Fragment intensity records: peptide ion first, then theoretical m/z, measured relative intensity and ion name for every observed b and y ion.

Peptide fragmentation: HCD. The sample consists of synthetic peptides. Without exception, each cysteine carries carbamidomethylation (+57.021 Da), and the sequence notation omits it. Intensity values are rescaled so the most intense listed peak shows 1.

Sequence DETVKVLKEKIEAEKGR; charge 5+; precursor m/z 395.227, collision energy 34
mz:175.1190 abundance:1.00 assignment:y_1
mz:232.1404 abundance:0.79 assignment:y_2
mz:509.9788 abundance:0.57 assignment:y_13+++
mz:360.2354 abundance:0.55 assignment:y_3
mz:594.3408 abundance:0.54 assignment:y_10++
mz:434.2576 abundance:0.51 assignment:y_11+++
mz:465.7720 abundance:0.49 assignment:y_8++
mz:530.2933 abundance:0.47 assignment:y_9++
mz:560.3151 abundance:0.44 assignment:y_5
mz:689.3577 abundance:0.41 assignment:y_6
mz:280.6612 abundance:0.34 assignment:y_5++
mz:396.5629 abundance:0.34 assignment:y_10+++
mz:401.7245 abundance:0.34 assignment:y_7++
mz:650.8828 abundance:0.32 assignment:y_11++
mz:467.2804 abundance:0.31 assignment:y_12+++
mz:489.2780 abundance:0.26 assignment:y_4
mz:245.0768 abundance:0.25 assignment:b_2
mz:802.4418 abundance:0.25 assignment:y_7
mz:390.8958 abundance:0.20 assignment:b_10+++
mz:345.1825 abundance:0.17 assignment:y_6++
mz:521.7926 abundance:0.17 assignment:b_9++
mz:700.4170 abundance:0.17 assignment:y_12++
mz:348.1975 abundance:0.15 assignment:b_9+++
mz:346.1245 abundance:0.10 assignment:b_3
mz:457.2713 abundance:0.10 assignment:b_8++
mz:180.6213 abundance:0.09 assignment:y_3++
mz:336.6818 abundance:0.09 assignment:b_6++
mz:543.0016 abundance:0.08 assignment:y_14+++
mz:585.8401 abundance:0.07 assignment:b_10++
mz:393.2238 abundance:0.06 assignment:b_7++
mz:672.3563 abundance:0.06 assignment:b_6
mz:1059.5793 abundance:0.06 assignment:y_9
mz:930.5367 abundance:0.05 assignment:y_8
mz:428.5905 abundance:0.04 assignment:b_11+++
mz:245.1426 abundance:0.03 assignment:y_4++
mz:268.1521 abundance:0.03 assignment:y_7+++
mz:764.4645 abundance:0.03 assignment:y_13++
mz:785.4404 abundance:0.03 assignment:b_7

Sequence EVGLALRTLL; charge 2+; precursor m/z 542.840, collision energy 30
mz:856.5615 abundance:1.00 assignment:y_8
mz:686.4559 abundance:0.93 assignment:y_6
mz:615.4188 abundance:0.42 assignment:y_5
mz:502.3347 abundance:0.16 assignment:y_4
mz:229.1183 abundance:0.14 assignment:b_2
mz:286.1397 abundance:0.11 assignment:b_3
mz:132.1019 abundance:0.09 assignment:y_1
mz:799.5400 abundance:0.09 assignment:y_7
mz:840.4938 abundance:0.05 assignment:b_8
mz:245.1860 abundance:0.04 assignment:y_2
mz:953.5778 abundance:0.03 assignment:b_9
mz:343.7316 abundance:0.02 assignment:y_6++
mz:399.2238 abundance:0.02 assignment:b_4
mz:470.2609 abundance:0.02 assignment:b_5
mz:739.4461 abundance:0.02 assignment:b_7
mz:955.6299 abundance:0.02 assignment:y_9

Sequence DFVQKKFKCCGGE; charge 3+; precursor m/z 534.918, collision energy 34
mz:670.8261 abundance:1.00 assignment:y_11++
mz:263.1026 abundance:0.73 assignment:b_2
mz:148.0604 abundance:0.70 assignment:y_1
mz:671.3257 abundance:0.63 assignment:b_10++
mz:557.2626 abundance:0.25 assignment:y_9++
mz:621.2919 abundance:0.23 assignment:y_10++
mz:857.3281 abundance:0.22 assignment:y_7
mz:985.4230 abundance:0.21 assignment:y_8
mz:205.0819 abundance:0.20 assignment:y_2
mz:710.2596 abundance:0.18 assignment:y_6
mz:728.3472 abundance:0.17 assignment:b_12++
mz:1113.5179 abundance:0.13 assignment:y_9
mz:582.1647 abundance:0.11 assignment:y_5
mz:362.1711 abundance:0.10 assignment:b_3
mz:422.1340 abundance:0.08 assignment:y_4
mz:493.2151 abundance:0.07 assignment:y_8++
mz:699.8365 abundance:0.06 assignment:b_11++
mz:744.3604 abundance:0.06 assignment:y_12++

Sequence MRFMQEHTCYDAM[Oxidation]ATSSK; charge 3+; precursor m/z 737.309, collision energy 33
mz:750.2969 abundance:1.00 assignment:b_11++
mz:823.3589 abundance:0.89 assignment:b_6
mz:785.8154 abundance:0.62 assignment:b_12++
mz:147.1128 abundance:0.54 assignment:y_1
mz:480.7126 abundance:0.44 assignment:b_7++
mz:531.2364 abundance:0.36 assignment:b_8++
mz:694.3163 abundance:0.34 assignment:b_5
mz:321.1768 abundance:0.33 assignment:y_3
mz:234.1448 abundance:0.31 assignment:y_2
mz:960.4178 abundance:0.29 assignment:b_7
mz:611.2517 abundance:0.26 assignment:b_9++
mz:859.3331 abundance:0.26 assignment:b_13++
mz:422.2245 abundance:0.19 assignment:y_4
mz:566.2578 abundance:0.18 assignment:b_4
mz:493.2617 abundance:0.17 assignment:y_5
mz:989.4244 abundance:0.12 assignment:y_9
mz:1250.5028 abundance:0.12 assignment:y_11
mz:826.3611 abundance:0.11 assignment:y_8
mz:288.1489 abundance:0.09 assignment:b_2
mz:1061.4656 abundance:0.09 assignment:b_8
mz:692.7834 abundance:0.08 assignment:b_10++
mz:711.3342 abundance:0.08 assignment:y_7
mz:1499.5864 abundance:0.07 assignment:b_11

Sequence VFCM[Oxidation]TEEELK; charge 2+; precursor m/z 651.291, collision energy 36
mz:147.1128 abundance:1.00 assignment:y_1
mz:748.3723 abundance:0.83 assignment:y_6
mz:260.1969 abundance:0.71 assignment:y_2
mz:1055.4384 abundance:0.56 assignment:y_8
mz:518.2820 abundance:0.43 assignment:y_4
mz:895.4077 abundance:0.43 assignment:y_7
mz:647.3246 abundance:0.42 assignment:y_5
mz:247.1441 abundance:0.30 assignment:b_2
mz:389.2395 abundance:0.26 assignment:y_3
mz:528.2228 abundance:0.12 assignment:y_8++
mz:407.1747 abundance:0.10 assignment:b_3

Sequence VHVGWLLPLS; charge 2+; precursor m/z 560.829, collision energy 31
mz:316.1867 abundance:1.00 assignment:y_3
mz:805.4719 abundance:0.96 assignment:b_7
mz:692.3879 abundance:0.48 assignment:b_6
mz:579.3038 abundance:0.12 assignment:b_5
mz:403.2396 abundance:0.10 assignment:b_7++
mz:237.1346 abundance:0.09 assignment:b_2
mz:336.2030 abundance:0.09 assignment:b_3
mz:219.1339 abundance:0.08 assignment:y_2
mz:106.0499 abundance:0.07 assignment:y_1
mz:429.2708 abundance:0.07 assignment:y_4
mz:451.7660 abundance:0.07 assignment:b_8++
mz:393.2245 abundance:0.03 assignment:b_4
mz:110.0706 abundance:0.02 assignment:imm(H)
mz:346.6976 abundance:0.02 assignment:b_6++
mz:1015.6088 abundance:0.02 assignment:b_9
mz:902.5247 abundance:0.01 assignment:b_8